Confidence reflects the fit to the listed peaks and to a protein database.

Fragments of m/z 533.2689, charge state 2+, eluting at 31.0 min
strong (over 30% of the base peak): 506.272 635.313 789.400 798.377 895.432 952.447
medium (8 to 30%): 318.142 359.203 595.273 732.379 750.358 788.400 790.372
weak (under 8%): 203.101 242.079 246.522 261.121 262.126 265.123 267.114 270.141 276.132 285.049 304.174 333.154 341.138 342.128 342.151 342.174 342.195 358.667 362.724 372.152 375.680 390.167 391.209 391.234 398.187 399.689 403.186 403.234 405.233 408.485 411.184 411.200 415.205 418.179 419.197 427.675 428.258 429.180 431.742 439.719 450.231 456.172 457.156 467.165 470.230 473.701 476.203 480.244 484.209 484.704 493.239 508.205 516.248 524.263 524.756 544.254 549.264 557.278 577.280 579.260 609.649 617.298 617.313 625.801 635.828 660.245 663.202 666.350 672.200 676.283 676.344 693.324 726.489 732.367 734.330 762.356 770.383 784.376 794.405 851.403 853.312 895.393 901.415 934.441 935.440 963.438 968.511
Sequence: IGPYEFRPS
P(correct): 99%
Formula: C50H72N12O14 | Calculated monoisotopic mass: 1064.5291 Da | Precursor error: -5.5 ppm | Bonds covered: 7 of 8 | Source protein: Two-component response regulator cenR (cenR, A0A0H3CEJ4) | Residues: 134-142 | Species: Caulobacter vibrioides
Assignments: y2+ at 203.101 | internal-PY at 261.121 | internal-FR at 304.174 | internal-GPY at 318.142 | y3-NH3+ at 342.174 | y3+ at 359.203 | internal-PYE-H2O at 372.152 | internal-PYE at 390.167 | y6++ at 399.689 | y4+ at 506.272 | precursor-H2O++ at 524.263 | precursor-NH3++ at 524.756 | y5-H2O+ at 617.298 | y5+ at 635.313 | y6+ at 798.377 | y7+ at 895.432 | y8-H2O+ at 934.441 | y8-NH3+ at 935.440 | y8+ at 952.447

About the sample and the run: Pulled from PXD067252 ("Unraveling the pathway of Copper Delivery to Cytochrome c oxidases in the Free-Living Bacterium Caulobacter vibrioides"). Sample species: Caulobacter vibrioides NA1000. The sample: strain: NA1000; material: whole cells. Proteolysis: trypsin. For these measurements the instrument was timsTOF Pro.